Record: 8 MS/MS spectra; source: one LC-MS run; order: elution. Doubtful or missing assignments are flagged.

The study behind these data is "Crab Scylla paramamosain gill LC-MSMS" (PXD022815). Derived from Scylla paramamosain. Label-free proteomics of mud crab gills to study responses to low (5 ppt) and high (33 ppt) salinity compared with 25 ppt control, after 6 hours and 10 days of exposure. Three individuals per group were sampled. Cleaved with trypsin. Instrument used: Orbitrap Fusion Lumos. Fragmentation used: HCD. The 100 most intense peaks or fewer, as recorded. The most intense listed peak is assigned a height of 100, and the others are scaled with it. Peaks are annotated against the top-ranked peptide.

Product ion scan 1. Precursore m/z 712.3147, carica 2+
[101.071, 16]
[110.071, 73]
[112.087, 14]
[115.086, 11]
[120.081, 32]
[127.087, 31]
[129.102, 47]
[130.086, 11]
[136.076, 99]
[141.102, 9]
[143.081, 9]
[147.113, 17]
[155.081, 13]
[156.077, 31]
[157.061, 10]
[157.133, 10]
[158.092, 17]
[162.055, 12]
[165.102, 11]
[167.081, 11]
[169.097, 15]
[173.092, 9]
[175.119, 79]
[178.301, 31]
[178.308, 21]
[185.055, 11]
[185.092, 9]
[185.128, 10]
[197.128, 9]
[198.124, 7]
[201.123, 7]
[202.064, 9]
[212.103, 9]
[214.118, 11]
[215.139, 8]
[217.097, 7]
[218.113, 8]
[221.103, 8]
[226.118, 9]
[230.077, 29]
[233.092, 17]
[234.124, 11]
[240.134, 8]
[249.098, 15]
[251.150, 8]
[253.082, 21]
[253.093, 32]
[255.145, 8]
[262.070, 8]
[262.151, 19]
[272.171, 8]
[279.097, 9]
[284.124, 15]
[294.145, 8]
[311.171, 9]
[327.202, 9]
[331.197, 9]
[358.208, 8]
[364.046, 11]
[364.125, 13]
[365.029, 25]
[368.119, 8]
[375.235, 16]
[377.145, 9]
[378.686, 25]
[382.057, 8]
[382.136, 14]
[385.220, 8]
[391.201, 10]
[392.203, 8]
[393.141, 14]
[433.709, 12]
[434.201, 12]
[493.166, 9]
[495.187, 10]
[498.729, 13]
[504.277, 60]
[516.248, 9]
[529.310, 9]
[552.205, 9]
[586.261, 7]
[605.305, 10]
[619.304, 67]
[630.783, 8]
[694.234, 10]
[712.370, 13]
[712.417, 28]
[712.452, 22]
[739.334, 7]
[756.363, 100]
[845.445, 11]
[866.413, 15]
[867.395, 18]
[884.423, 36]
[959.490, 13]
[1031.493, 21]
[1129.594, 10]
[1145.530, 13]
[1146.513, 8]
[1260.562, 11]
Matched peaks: y1 at 175.12, y2 at 262.15, y3 at 375.24, y4 at 504.28, y5 at 619.30, y6 at 756.36, y6(2+) at 378.69, y7 at 884.42, y8 at 1031.49, y8(2+) at 516.25, y9 at 1145.53, y10 at 1260.56, y10(2+) at 630.78, b2 at 279.10, b3 at 393.14, y1-NH3 at 158.09, y3-NH3 at 358.21, y6-NH3 at 739.33, y7-H2O at 866.41, y7-NH3 at 867.40, y7-H2O(2+) at 433.71, y7-NH3(2+) at 434.20, b2-NH3 at 262.07, internal-LS at 201.12, internal-N[+0.9840]N at 230.08, internal-HD at 253.09, internal-HDE-H2O at 364.13, internal-N[+0.9840]NF at 377.15, internal-HDE at 382.14, Q immonium at 101.07, H immonium at 110.07, R-NH3 immonium at 112.09, F immonium at 120.08, Y immonium at 136.08
Candidate: YN[+0.9840]NFQHDELSR [99%]
Chemical formula: C61H86N18O22 | Error: -1.1 ppm | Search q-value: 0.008

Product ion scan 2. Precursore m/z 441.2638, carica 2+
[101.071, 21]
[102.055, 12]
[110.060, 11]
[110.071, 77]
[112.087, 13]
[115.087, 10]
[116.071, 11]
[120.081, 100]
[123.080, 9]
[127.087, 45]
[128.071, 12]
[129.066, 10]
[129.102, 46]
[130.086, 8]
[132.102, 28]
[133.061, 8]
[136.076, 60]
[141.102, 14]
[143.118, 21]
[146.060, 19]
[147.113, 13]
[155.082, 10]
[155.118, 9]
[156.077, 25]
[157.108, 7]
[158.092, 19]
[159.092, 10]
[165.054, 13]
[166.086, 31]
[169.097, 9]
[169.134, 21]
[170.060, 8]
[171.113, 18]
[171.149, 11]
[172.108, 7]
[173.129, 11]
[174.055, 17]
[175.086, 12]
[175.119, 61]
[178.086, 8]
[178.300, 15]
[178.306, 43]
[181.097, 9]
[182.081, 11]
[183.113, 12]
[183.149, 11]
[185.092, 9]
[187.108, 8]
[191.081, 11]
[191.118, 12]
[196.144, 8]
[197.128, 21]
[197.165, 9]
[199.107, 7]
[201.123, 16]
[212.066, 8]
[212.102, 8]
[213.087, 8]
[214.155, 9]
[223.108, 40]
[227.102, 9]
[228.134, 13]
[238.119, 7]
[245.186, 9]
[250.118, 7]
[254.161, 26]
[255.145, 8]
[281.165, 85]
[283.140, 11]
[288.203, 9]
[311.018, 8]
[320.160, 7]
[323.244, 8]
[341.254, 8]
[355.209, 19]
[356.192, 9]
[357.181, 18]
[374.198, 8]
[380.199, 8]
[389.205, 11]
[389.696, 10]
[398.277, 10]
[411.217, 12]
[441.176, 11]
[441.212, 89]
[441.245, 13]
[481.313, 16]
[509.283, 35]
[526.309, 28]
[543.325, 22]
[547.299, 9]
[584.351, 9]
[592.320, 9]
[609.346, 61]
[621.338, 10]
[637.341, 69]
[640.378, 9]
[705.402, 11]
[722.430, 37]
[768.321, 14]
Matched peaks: y1 at 132.10, y2 at 245.19, b2 at 254.16, b3 at 355.21, b5 at 509.28, b5(2+) at 255.15, b6 at 637.34, a6 at 609.35, Q immonium at 101.07, R-NH3 immonium at 112.09
Candidate: RPTPGQLL [40%]

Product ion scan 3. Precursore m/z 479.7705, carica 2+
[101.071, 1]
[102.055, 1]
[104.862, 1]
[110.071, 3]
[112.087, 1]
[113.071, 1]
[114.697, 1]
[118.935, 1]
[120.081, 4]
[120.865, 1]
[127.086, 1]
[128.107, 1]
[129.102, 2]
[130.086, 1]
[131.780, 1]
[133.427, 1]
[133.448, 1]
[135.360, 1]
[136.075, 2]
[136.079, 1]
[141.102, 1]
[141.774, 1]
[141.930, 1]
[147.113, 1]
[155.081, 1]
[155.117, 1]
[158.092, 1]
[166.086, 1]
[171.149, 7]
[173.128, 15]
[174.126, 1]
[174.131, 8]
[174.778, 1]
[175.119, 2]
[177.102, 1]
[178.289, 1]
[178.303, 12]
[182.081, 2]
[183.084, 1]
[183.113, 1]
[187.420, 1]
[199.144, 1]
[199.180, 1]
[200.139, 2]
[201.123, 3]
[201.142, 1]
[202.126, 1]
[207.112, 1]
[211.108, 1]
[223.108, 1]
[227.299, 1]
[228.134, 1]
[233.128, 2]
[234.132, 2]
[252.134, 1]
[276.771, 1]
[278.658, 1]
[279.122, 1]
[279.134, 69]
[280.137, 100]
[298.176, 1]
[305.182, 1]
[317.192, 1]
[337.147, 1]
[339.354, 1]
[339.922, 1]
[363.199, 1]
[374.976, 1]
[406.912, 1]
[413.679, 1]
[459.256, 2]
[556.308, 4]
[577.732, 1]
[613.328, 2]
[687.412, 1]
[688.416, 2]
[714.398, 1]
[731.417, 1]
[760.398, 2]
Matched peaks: y1 at 147.11, y3 at 305.18, y5 at 459.26, y6 at 556.31, y6(2+) at 278.66, y7 at 613.33, y8 at 760.40, b2 at 199.14, y1-H2O at 129.10, y1-NH3 at 130.09, a2 at 171.15, F immonium at 120.08
Candidate: VVFGPPGTGK [90%]
Chemical formula: C45H71N11O12 | Error: -2.0 ppm | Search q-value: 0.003

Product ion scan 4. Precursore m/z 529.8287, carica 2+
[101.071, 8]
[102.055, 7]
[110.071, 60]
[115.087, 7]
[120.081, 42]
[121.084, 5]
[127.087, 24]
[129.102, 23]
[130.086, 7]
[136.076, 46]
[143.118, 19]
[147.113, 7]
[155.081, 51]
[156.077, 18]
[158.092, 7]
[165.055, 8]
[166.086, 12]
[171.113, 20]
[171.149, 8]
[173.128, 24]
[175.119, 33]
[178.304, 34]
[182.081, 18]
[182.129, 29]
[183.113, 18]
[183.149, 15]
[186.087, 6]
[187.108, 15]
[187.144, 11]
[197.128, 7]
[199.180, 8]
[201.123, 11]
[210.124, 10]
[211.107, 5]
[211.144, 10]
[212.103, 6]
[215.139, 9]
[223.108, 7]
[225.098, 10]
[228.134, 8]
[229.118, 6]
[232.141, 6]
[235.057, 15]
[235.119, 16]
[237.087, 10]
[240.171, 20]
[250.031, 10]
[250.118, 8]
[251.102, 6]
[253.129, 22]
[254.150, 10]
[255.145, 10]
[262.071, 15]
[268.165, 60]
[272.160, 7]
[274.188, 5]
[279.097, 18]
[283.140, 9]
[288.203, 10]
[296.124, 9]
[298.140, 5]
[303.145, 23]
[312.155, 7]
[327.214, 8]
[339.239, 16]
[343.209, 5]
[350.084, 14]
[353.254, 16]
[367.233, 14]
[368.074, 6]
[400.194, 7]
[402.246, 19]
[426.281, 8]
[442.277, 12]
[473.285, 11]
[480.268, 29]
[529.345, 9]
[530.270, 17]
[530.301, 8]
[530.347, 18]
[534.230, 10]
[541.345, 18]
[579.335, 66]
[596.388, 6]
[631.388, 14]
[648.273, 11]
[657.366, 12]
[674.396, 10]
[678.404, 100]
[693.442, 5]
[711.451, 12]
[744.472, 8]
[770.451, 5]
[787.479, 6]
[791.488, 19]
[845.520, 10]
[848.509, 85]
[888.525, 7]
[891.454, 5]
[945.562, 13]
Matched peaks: y1 at 156.08, y2 at 253.13, y4 at 480.27, y5 at 579.34, y6 at 678.40, y7 at 791.49, y8 at 848.51, y9 at 945.56, y9(2+) at 473.29, b2 at 211.14, b3 at 268.17, y2-H2O at 235.12, a2 at 183.15, a3 at 240.17, internal-VAR at 327.21, internal-PGIV at 367.23, internal-VVAR at 426.28, H immonium at 110.07
Candidate: LPGIVVARPH [99%]
Chemical formula: C49H83N15O11 | Error: +3.0 ppm | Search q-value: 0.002

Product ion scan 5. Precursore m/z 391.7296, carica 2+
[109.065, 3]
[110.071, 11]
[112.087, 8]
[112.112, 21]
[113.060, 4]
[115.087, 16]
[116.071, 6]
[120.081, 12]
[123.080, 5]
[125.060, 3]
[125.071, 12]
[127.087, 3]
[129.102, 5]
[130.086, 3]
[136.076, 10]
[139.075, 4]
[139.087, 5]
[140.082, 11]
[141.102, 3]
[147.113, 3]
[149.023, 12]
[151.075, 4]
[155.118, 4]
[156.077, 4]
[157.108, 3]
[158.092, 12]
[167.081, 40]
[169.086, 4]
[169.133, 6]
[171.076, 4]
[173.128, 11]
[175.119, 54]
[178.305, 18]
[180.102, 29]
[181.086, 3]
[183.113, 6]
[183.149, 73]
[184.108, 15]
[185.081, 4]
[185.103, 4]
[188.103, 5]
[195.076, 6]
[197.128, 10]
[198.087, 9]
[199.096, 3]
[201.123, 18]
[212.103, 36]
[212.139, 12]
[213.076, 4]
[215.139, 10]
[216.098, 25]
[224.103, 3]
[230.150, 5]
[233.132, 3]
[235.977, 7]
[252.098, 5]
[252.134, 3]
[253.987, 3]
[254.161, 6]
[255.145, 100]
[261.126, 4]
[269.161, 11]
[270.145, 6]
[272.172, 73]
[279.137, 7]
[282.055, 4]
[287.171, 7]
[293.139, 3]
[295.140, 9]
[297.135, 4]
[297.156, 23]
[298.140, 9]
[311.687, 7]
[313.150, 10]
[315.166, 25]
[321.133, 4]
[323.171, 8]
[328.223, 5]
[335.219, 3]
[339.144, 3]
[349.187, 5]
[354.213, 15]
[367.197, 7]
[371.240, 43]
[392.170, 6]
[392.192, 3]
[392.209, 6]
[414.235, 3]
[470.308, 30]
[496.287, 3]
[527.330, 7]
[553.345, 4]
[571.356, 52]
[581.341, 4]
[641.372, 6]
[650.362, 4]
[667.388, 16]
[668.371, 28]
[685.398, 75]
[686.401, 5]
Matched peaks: y1 at 175.12, y2 at 272.17, y3 at 371.24, y4 at 470.31, y5 at 571.36, y6 at 685.40, b2 at 212.10, b3 at 313.15, y1-H2O at 157.11, y1-NH3 at 158.09, y2-H2O at 254.16, y2-NH3 at 255.15, y3-NH3 at 354.21, y5-H2O at 553.35, y6-H2O at 667.39, y6-NH3 at 668.37, b2-NH3 at 195.08, b3-H2O at 295.14, a2 at 184.11, internal-VP-CO at 169.13, internal-TV-CO at 173.13, internal-TV-H2O at 183.11, internal-NT-CO at 188.10, internal-VP at 197.13, internal-NT-H2O at 198.09, internal-TV at 201.12, internal-NT at 216.10, internal-NTV-H2O at 297.16, internal-NTV at 315.17, internal-NTVV at 414.24, R-NH3 immonium at 112.09, y6 M+1 at 686.40
Candidate: PNTVVPR [99%]
Chemical formula: C34H59N11O10 | Error: +0.0 ppm | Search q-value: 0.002

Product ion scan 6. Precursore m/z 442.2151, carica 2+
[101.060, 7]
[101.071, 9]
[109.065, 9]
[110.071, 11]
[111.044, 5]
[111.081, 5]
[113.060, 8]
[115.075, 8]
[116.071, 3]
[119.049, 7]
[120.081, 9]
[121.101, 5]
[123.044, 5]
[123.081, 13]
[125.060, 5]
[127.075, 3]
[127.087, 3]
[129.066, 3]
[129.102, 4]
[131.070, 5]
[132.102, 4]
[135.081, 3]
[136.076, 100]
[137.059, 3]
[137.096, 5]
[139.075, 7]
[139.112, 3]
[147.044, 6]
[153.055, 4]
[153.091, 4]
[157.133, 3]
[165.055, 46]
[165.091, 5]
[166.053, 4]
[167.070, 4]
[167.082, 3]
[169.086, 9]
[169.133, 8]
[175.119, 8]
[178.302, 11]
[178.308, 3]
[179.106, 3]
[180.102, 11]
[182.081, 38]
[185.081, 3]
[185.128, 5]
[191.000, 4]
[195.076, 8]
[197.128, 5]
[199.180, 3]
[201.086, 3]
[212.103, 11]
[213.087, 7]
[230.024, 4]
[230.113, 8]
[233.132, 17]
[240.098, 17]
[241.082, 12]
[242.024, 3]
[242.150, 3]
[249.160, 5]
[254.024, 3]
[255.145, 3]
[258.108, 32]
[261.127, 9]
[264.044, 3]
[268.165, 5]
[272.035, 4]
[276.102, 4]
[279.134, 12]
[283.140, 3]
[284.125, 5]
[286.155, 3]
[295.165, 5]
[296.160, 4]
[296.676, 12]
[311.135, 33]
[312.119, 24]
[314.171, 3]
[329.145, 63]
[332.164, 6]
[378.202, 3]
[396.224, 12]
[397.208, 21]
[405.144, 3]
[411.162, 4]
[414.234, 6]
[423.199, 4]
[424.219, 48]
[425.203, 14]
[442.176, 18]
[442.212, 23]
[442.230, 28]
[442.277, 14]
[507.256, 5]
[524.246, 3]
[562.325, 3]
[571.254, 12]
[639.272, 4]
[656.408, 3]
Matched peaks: y1 at 182.08, y2 at 295.17, b2 at 258.11, b3 at 329.15, y3-CH4SO at 378.20, y5-CH4SO at 562.33, b2-H2O at 240.10, b2-NH3 at 241.08, b3-H2O at 311.14, b3-NH3 at 312.12, b4-H2O at 424.22, b4-NH3 at 425.20, b5-H2O at 571.25, a1 at 101.07, a2 at 230.11, precursor(2+) at 442.21, internal-AL-CO at 157.13, internal-AL at 185.13, internal-EA at 201.09, internal-LM[+15.9949]-CO at 233.13, internal-LM[+15.9949] at 261.13, internal-EAL-H2O at 296.16, internal-EAL at 314.17, internal-ALM[+15.9949] at 332.16, Y immonium at 136.08
Candidate: QEALM[+15.9949]LY [90%]
Chemical formula: C39H62N8O13S | Error: -0.1 ppm | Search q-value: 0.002

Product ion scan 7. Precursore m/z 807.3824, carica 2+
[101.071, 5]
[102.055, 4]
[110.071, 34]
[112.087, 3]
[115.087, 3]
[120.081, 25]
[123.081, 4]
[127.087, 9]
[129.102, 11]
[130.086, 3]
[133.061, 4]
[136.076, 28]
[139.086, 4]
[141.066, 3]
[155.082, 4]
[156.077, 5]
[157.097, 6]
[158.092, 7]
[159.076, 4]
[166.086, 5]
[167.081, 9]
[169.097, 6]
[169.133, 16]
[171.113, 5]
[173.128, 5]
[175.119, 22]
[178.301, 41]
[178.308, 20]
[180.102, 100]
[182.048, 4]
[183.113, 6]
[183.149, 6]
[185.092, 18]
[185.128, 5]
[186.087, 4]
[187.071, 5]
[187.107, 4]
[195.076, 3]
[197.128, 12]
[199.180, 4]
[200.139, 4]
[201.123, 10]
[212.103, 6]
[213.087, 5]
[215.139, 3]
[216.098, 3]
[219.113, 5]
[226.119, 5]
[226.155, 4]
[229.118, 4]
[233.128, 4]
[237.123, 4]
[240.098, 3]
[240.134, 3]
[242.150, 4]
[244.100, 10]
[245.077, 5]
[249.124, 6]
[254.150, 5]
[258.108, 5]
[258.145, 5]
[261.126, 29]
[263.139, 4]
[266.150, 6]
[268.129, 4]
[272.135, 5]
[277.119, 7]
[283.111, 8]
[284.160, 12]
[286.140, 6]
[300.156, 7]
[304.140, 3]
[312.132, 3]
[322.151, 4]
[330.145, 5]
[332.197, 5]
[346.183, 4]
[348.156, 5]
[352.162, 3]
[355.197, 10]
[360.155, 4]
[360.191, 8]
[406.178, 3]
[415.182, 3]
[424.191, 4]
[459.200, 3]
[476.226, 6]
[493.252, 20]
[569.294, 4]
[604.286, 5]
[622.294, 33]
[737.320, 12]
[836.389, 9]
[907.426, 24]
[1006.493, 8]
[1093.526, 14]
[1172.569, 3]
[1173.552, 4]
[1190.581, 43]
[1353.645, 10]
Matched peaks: y1 at 175.12, y3 at 346.18, y4 at 493.25, y5 at 622.29, y6 at 737.32, y7 at 836.39, y8 at 907.43, y9 at 1006.49, y10 at 1093.53, y11 at 1190.58, y12 at 1353.65, b2 at 261.13, b3 at 424.19, y1-NH3 at 158.09, y2-NH3 at 272.14, y4-NH3 at 476.23, y5-H2O at 604.29, y11-H2O at 1172.57, y11-NH3 at 1173.55, b2-CH4SO at 197.13, b3-CH4SO at 360.19, b3-H2O at 406.18, a2 at 233.13, internal-SVA-H2O at 240.13, internal-SVA at 258.15, internal-PSV-H2O at 266.15, internal-PSV at 284.16, internal-AVD at 286.14, internal-YPS-H2O at 330.15, internal-YPS at 348.16, internal-PSVA at 355.20, internal-AVDE at 415.18, internal-PSVAVD at 569.29, E immonium at 102.06, R-NH3 immonium at 112.09, F immonium at 120.08, Y immonium at 136.08
Candidate: LM[+15.9949]YPSVAVDEFGNR [99%]
Chemical formula: C71H108N18O23S | Error: -3.3 ppm | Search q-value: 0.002

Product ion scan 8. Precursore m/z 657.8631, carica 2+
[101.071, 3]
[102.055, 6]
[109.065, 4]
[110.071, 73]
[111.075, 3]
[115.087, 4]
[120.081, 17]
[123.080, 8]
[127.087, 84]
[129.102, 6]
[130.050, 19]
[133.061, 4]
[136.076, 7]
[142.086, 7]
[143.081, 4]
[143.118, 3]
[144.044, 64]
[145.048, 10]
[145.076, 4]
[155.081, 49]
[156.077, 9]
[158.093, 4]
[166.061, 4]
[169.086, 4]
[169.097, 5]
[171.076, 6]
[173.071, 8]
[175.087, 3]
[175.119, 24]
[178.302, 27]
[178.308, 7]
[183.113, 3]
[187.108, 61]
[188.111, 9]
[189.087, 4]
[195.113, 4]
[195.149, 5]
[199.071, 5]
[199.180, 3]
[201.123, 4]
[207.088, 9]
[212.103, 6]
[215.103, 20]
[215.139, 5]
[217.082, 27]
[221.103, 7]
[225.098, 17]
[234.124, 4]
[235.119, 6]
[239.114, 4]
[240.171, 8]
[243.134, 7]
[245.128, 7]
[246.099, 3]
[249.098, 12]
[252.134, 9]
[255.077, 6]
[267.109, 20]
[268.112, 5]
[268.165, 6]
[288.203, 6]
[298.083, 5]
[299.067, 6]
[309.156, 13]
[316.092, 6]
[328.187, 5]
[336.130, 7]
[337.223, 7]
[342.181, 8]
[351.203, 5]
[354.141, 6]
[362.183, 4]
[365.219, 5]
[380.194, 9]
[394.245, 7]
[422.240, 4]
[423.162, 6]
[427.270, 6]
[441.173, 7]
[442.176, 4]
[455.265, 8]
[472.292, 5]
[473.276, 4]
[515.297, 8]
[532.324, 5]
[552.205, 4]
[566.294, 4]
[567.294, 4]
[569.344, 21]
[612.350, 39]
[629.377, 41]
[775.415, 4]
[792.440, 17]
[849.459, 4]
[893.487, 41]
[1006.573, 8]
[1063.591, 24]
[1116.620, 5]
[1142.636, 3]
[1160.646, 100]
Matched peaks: y1 at 175.12, y2 at 288.20, y4 at 532.32, y5 at 629.38, y6 at 792.44, y7 at 893.49, y8 at 1006.57, y9 at 1063.59, y10 at 1160.65, b2 at 155.08, b3 at 252.13, b4 at 309.16, b5 at 422.24, y1-NH3 at 158.09, y4-NH3 at 515.30, y5-NH3 at 612.35, y6-NH3 at 775.42, y10-H2O at 1142.64, b3-H2O at 234.12, a2 at 127.09, a5 at 394.25, internal-PP at 195.11, internal-IT at 215.14, internal-PF at 245.13, internal-PGI at 268.17, internal-PPF at 342.18, internal-PPGI at 365.22, internal-PPFI at 455.27, F immonium at 120.08, Y immonium at 136.08
Candidate: GPPGITYPPFIR [99%]
Chemical formula: C64H95N15O15 | Error: -1.2 ppm | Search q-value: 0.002